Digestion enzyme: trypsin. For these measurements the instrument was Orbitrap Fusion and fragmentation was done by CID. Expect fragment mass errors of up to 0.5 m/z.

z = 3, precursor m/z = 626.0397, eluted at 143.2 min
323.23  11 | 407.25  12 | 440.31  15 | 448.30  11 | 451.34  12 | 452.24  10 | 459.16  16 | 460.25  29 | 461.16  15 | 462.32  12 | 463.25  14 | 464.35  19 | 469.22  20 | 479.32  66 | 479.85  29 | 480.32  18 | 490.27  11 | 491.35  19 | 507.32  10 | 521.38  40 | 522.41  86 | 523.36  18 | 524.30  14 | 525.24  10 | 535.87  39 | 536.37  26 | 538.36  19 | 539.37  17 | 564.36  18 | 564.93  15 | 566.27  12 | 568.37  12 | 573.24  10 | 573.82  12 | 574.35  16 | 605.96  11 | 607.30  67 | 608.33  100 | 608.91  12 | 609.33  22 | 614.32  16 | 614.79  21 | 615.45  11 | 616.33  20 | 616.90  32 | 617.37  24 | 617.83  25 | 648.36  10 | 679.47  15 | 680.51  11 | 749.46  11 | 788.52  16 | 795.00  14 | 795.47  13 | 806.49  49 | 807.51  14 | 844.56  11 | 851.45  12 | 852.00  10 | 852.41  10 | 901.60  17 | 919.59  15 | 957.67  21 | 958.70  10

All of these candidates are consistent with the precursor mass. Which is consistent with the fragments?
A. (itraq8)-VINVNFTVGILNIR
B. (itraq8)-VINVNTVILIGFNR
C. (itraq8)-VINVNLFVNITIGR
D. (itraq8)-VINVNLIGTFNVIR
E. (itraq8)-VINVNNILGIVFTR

Option: D; peptide: (itraq8)-VINVNLIGTFNVIR. How many b and y ions match? 3 for A, 4 for B, 6 for C, 9 for D and 6 for E.

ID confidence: confident
Annotation: 648.36 -> y5, 749.46 -> y6, 806.49 -> y7, 919.59 -> y8, 460.25 -> y8 2+, 573.82 -> y10 2+, 844.56 -> b5, 957.67 -> b6, 479.32 -> b6 2+, 535.87 -> b7 2+, 564.36 -> b8 2+, 795.00 -> b12 2+, 807.51 -> y7 13C, 958.70 -> b6 13C